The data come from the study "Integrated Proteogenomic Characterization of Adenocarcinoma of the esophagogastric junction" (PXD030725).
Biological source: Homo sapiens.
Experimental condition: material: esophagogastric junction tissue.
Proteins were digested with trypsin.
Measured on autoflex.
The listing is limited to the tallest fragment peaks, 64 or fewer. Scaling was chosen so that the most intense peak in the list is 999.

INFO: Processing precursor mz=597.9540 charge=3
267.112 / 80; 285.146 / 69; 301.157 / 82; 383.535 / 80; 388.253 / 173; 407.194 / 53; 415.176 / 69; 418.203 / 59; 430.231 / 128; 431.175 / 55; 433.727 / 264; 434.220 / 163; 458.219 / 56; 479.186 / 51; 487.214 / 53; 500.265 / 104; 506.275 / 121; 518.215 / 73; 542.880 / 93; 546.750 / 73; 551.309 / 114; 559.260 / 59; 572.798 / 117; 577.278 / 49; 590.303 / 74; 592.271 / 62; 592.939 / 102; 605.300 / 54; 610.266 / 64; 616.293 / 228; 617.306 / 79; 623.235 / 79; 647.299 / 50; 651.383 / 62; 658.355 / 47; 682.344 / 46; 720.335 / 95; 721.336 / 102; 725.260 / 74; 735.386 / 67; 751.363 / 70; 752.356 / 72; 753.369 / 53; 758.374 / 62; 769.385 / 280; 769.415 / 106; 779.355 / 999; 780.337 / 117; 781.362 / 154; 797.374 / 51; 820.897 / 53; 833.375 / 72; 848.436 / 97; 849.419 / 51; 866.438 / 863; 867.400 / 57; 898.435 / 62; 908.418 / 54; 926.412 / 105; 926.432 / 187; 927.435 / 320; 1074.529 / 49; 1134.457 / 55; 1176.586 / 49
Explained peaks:
y3 +LQK 388.253
y4 +Y 551.309
y6 +SM 769.385
y7 +P 866.438
y7^2 433.727
y9 +YF 1176.586
y10^2 +G 617.306
b4 458.219
b6 +TG 616.293
b7 +Y 779.355
b8 +F 926.432
y6-NH3 752.356
y7-H2O 848.436
y7-NH3 849.419
b8-H2O 908.418
b10-H2O^2 546.750
a4 430.231
a7 751.363
DDVT internal 431.175
PSMYLQ internal 720.335
Peptide call: KDDVTGYFPSMYLQK
Estimated confidence: very high
Modified residues: none; Theoretical neutral mass: 1790.8549 Da; Precursor mass error: -8.2 ppm; Observed mass: 1790.840 Da